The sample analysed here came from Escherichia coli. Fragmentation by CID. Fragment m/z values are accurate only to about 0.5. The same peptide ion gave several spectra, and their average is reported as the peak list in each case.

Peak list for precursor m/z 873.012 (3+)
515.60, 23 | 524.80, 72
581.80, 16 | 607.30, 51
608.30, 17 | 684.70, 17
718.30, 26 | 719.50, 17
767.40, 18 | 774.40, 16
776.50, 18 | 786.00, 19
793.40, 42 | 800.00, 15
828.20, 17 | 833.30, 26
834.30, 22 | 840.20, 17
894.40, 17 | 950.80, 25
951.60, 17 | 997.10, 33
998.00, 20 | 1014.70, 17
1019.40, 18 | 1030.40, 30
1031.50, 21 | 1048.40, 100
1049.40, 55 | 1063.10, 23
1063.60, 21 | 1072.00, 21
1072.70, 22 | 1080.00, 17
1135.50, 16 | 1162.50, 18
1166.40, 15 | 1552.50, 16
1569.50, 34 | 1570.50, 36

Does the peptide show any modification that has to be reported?
Yes, it is modified: oxidation on M4 and oxidation on M10.

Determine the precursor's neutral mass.
A neutral mass of 2616.014 Da follows from (m/z − 1.00728) × 3.

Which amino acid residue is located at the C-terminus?
Arginine, i.e. R.

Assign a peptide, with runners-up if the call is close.
GGNM[+15.9949]VDQDWM[+15.9949]DSSNPGTWTDESR
Certainty: secure
Also possible: nothing close

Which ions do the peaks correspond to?
524.80 → y9^2+
581.80 → y10^2+
607.30 → y5
608.30 → y5 isotope
684.70 → b12^2+
718.30 → b7
776.50 → b14-18^2+
793.40 → y6
800.00 → y14^2+
833.30 → b8
894.40 → y7
950.80 → y16^2+
997.10 → b18-18^2+
1014.70 → y17^2+
1019.40 → b9
1030.40 → y9-18
1031.50 → y9-18 isotope
1048.40 → y9
1049.40 → y9 isotope
1063.10 → y18-18^2+
1072.00 → y18^2+
1162.50 → y10
1166.40 → b10
1552.50 → b14-17
1569.50 → b14
1570.50 → b14 isotope

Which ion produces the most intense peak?
The ion y9 accounts for m/z 1048.40: the last 9 residues (PGTWTDESR), charge 1+.